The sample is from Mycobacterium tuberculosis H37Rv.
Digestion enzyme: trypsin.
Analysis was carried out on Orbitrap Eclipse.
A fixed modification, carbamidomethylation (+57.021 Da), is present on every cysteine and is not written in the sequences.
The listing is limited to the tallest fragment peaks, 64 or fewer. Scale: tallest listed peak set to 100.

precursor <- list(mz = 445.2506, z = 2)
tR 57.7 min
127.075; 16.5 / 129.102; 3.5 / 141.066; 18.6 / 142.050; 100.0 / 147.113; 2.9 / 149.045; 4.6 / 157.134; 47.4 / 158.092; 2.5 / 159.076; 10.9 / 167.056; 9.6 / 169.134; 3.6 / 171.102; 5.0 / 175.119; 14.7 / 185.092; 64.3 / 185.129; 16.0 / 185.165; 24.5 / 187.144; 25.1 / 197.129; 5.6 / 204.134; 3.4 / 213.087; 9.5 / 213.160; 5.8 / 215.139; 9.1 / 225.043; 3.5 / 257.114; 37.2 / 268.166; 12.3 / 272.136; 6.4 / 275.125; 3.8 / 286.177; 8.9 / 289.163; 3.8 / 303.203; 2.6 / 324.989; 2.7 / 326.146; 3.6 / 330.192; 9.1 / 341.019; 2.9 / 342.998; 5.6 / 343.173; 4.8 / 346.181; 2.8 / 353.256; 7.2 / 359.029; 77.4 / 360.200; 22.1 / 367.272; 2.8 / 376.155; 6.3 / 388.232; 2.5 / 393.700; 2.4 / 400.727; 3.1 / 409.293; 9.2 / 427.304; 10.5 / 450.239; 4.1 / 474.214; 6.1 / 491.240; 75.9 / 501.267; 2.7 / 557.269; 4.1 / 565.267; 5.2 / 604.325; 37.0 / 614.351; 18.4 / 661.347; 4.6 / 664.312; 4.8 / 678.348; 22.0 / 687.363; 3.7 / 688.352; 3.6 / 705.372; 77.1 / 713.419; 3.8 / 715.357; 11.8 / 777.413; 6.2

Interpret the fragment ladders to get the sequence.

A neutral mass of 888.487 Da follows from the precursor at m/z 445.2506 with charge 2+.

y ladder, read from the C-terminal end, beginning with water plus a proton (19.018):
y1 175.119: +156.101 = R
y2 289.163: +114.044 = N
y3 360.200: +71.037 = A
y4 491.240: +131.040 = M
y5 604.325: +113.085 = L/I
y6 705.372: +101.047 = T
From the end of the y ladder to the whole peptide (MH+): 184.12 = a gap, perhaps A + L/I

Stepping through the b ions from the N-terminus, beginning from a proton (1.007):
b2 185.129: +184.122 = a gap, perhaps A + L/I
b3 286.177: +101.048 = T

Result: [gap 184.122]TLMANR, incomplete where a mass is shown. I and L are not distinguished.

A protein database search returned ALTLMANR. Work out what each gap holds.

184.122 Da is AL, whose residues add up to 184.121.
The peptide's calculated mass is 888.485 Da.

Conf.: almost certain, 99%
Ions assigned: {"a2": 157.134, "y1-NH3": 158.092, "y1": 175.119, "b2": 185.129, "b3-H2O": 268.166, "y2-NH3": 272.136, "b3": 286.177, "y2": 289.163, "y3-NH3": 343.173, "int(TLM)": 346.181, "y3": 360.200, "y7-H2O 2+": 400.727, "y4-NH3": 474.214, "y4": 491.240, "y5": 604.325, "y6-H2O": 687.363, "y6-NH3": 688.352, "y6": 705.372}